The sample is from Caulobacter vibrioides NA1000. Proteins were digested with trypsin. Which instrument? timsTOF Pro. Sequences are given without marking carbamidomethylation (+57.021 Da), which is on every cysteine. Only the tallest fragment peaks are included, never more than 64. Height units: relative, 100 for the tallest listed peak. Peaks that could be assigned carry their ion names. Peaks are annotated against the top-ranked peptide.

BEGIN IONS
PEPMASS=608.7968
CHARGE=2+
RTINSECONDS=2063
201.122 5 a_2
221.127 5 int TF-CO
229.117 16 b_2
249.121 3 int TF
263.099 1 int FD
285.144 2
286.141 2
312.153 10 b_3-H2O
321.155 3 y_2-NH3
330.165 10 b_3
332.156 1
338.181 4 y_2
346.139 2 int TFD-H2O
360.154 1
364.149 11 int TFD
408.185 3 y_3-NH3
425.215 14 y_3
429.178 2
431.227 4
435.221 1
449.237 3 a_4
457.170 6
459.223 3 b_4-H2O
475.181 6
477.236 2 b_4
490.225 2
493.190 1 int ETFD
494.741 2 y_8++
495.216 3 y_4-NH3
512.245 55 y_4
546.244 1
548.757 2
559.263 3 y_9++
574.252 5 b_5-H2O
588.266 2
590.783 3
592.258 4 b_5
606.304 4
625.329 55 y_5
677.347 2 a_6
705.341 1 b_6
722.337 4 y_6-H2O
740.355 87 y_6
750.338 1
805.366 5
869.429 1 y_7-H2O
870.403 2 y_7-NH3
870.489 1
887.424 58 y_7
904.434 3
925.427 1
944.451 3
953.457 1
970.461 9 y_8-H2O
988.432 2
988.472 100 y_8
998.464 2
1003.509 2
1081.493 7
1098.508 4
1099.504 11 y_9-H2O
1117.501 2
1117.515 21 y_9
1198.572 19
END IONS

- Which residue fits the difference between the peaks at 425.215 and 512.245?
  The residue mass of serine (S) is 87.032, which matches the gap of 87.030.

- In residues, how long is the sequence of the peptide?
  It contains 10 residues.

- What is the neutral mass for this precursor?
  Applying (m/z − 1.00728) × 2 yields 1215.579 Da.

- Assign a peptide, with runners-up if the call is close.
  - VETFDLSSYR (99%)

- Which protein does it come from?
  ATP synthase gamma chain (atpG, B8H5I1), residues 137 to 146.